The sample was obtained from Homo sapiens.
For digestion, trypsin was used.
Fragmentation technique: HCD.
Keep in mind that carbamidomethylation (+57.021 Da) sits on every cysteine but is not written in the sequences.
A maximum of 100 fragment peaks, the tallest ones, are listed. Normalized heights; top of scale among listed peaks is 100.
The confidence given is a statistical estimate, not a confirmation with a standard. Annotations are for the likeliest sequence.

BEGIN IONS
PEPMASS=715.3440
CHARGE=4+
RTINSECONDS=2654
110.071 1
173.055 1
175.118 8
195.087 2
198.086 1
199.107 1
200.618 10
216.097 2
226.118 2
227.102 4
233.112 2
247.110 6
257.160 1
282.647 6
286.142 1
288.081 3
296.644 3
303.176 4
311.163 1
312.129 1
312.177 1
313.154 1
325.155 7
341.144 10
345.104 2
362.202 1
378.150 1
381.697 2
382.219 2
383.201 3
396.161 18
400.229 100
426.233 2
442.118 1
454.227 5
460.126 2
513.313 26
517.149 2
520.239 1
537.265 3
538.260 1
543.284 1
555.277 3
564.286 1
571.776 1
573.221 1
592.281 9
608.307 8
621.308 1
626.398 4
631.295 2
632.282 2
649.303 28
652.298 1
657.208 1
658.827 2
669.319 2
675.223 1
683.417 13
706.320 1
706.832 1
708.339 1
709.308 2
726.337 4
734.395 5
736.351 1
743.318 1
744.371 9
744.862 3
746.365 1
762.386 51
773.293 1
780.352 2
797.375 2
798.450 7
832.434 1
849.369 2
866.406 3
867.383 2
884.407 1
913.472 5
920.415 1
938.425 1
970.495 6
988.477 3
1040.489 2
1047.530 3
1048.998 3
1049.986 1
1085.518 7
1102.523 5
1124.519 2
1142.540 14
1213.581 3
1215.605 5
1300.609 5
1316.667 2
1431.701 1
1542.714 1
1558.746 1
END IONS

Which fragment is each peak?
* 175.118 = y1+ +R
* 303.176 = y2+ +Q
* 400.229 = y3+ +P
* 200.618 = y3++
* 513.313 = y4+ +I
* 257.160 = y4++
* 626.398 = y5+ +L
* 683.417 = y6+ +G
* 798.450 = y7+ +D
* 913.472 = y8+ +D
* 970.495 = y9+ +G
* 1085.518 = y10+ +N[Deamidated]
* 1142.540 = y11+ +G
* 571.776 = y11++
* 1213.581 = y12+ +A
* 1300.609 = y13+ +S
* 1542.714 = y16+ +NGA
* 1048.998 = y21++
* 195.087 = b2+ +HG
* 396.161 = b4+ +SN
* 247.110 = b5++ +P
* 592.281 = b6+ +V
* 296.644 = b6++
* 649.303 = b7+ +G
* 325.155 = b7++
* 762.386 = b8+ +L
* 381.697 = b8++
* 988.477 = b10+ +PE
* 1102.523 = b11+ +N
* 1215.605 = b12+ +L
* 608.307 = b12++
* 1316.667 = b13+ +T
* 658.827 = b13++
* 1558.746 = b16+ +NGA
* 382.219 = y3-H2O+
* 383.201 = y3-NH3+
* 1124.519 = y11-H2O+
* 706.320 = y15-NH3++
* 1040.489 = y21-NH3++
* 378.150 = b4-H2O+
* 631.295 = b7-H2O+
* 632.282 = b7-NH3+
* 564.286 = a6+
* 621.308 = a7+
* 734.395 = a8+
* 173.055 = int GN[Deamidated]
* 198.086 = int TN-H2O
* 199.107 = int PE-CO
* 216.097 = int TN
* 226.118 = int PQ
* 227.102 = int PE
* 288.081 = int N[Deamidated]GD
* 341.144 = int PEN
* 345.104 = int GN[Deamidated]GD
* 454.227 = int LPEN
* 555.277 = int PENLT
* 669.319 = int PENLTN
* 110.071 = immonium H

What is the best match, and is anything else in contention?
* HGSNPVGLPENLTNGASAGN[Deamidated]GDDGLIPQR - 99%